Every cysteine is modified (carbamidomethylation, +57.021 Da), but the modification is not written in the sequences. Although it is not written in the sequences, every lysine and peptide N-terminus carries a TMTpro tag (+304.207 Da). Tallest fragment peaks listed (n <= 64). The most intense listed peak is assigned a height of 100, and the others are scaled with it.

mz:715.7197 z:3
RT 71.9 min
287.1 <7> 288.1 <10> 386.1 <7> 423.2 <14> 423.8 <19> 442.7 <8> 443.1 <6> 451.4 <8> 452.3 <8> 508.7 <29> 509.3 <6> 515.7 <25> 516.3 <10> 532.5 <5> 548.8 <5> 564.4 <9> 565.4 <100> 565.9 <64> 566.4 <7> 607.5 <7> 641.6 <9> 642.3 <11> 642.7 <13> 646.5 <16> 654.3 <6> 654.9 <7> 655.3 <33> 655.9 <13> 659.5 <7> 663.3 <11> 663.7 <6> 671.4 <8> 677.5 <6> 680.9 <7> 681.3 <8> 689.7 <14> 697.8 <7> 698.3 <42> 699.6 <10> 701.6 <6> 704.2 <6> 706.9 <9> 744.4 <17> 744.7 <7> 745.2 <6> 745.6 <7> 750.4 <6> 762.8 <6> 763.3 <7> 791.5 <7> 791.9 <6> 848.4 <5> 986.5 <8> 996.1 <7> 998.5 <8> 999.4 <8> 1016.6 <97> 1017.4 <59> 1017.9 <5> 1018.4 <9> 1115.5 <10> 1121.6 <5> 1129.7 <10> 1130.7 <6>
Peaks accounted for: {"y2 +LR": 288.1, "y6": 646.5, "y10": 1016.6, "y10++": 508.7, "y11 +V": 1115.5, "b3 +GVA": 532.5, "b5 +LV": 744.4, "b9": 1129.7, "b9++": 565.4, "b11++ +PD": 671.4, "b13++ +GT": 750.4, "y10 iso1": 1017.4, "b9 iso1": 1130.7}
Interpretation: GVALVTGQVPDGTGADDLR, probability 0.90
Monoisotopic mass: 2144.1398 Da
Error: -1.2 ppm
Share of listed intensity explained: 41%
Bond coverage: 7 of 18
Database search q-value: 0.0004
Protein: Alanine--tRNA ligase (alaS, A0A291Q3J4)
Protein positions: 779-797
Taxon: Streptomyces formicae
Precursor neutral mass: 2144.137 Da
Order not fixed by the main ion series: G1-A3, L4-V5, T6-Q8, P10-D11, G12-T13, G14-D17, L18-R19

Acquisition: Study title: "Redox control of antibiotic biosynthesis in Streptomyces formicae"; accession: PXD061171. Species: Streptomyces formicae. Conditions of this sample: material: whole-cell biomass; medium: SFM agar; time: 5 days growth. The peptides result from digestion with trypsin. Instrument: Orbitrap Eclipse (fragmentation by CID). Low-resolution MS/MS; allow 0.5 m/z on fragment masses.